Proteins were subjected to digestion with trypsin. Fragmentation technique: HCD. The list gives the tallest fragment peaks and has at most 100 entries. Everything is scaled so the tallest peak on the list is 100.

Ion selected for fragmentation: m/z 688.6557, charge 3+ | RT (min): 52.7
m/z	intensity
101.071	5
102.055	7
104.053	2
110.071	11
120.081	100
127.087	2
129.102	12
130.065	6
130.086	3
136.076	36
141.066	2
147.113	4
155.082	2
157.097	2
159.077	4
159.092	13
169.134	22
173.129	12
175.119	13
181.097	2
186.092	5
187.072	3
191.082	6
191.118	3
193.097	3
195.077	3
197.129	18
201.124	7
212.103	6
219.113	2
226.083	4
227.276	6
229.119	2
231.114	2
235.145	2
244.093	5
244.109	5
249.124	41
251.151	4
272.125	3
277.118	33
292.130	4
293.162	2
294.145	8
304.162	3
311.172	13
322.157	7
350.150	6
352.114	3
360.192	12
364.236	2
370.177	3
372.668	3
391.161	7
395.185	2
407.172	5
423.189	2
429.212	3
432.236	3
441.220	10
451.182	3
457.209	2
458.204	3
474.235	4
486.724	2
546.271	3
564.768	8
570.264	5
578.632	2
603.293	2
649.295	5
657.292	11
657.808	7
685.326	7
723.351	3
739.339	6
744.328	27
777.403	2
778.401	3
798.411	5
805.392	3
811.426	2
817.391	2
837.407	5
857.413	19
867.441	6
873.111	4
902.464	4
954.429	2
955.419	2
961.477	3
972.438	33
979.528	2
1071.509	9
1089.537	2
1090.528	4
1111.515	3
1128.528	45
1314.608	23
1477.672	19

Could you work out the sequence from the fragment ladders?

The neutral mass is 2062.945 Da for the 3+ precursor at m/z 688.6557.

Reading from the C-terminal end, the y series starts at water plus a proton (19.018):
y1 175.119: +156.101 = R
y2 304.162: +129.043 = E
y3 441.220: +137.058 = H
y4 570.264: +129.044 = E
y5 657.292: +87.028 = S
y6 744.328: +87.036 = S
y7 857.413: +113.085 = L/I
y8 972.438: +115.025 = D
y9 1071.509: +99.071 = V
y10 1128.528: +57.019 = G
y11 1314.608: +186.080 = W
y12 1477.672: +163.064 = Y
Subtract the last y ion from the whole peptide (MH+): 586.28 = an unread stretch

b series, N-terminal end first, starting from the mass of a proton (1.007):
b2 277.118: +276.111 = maybe E + F; order not shown
b3 391.161: +114.043 = N

From b 391.161, y 1477.672 and the neutral mass: 196.13 = maybe P + V; order not shown

That gives (276.111 Da)N(196.13 Da)YWGVDLSSEHER; these steps do not settle the rest. Read L as L or I.

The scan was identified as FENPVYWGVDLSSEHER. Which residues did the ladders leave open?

276.111 = FE (calculated 276.111)
196.13 = PV (calculated 196.121)
Calculated mass 2062.938 Da; observed 2062.945 Da.

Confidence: firm
Peak annotations:
E immonium	102.055
H immonium	110.071
F immonium	120.081
int GV-CO	129.102
Y immonium	136.076
int GV	157.097
W immonium	159.092
int PV-CO	169.134
int LS-CO	173.129
y_1	175.119
int PV	197.129
int LS	201.124
int NP	212.103
int EN-H2O	226.083
int DL	229.119
int EN	244.093
int WG	244.109
a_2	249.124
int GVD	272.125
b_2	277.118
y_2	304.162
int NPV	311.172
int YW-CO	322.157
int YW	350.150
int PVY	360.192
y_6++	372.668
b_3	391.161
int YWG	407.172
y_7++	429.212
y_3	441.220
int WGVD	458.204
int NPVY	474.235
y_8++	486.724
int PVYW	546.271
y_10++	564.768
y_4	570.264
int PVYWG	603.293
y_11-NH3++	649.295
y_5	657.292
y_11++	657.808
y_12++	739.339
y_6	744.328
y_14++	837.407
y_7	857.413
y_8-H2O	954.429
y_8-NH3	955.419
y_8	972.438
y_9	1071.509
y_10	1128.528
y_11	1314.608
y_12	1477.672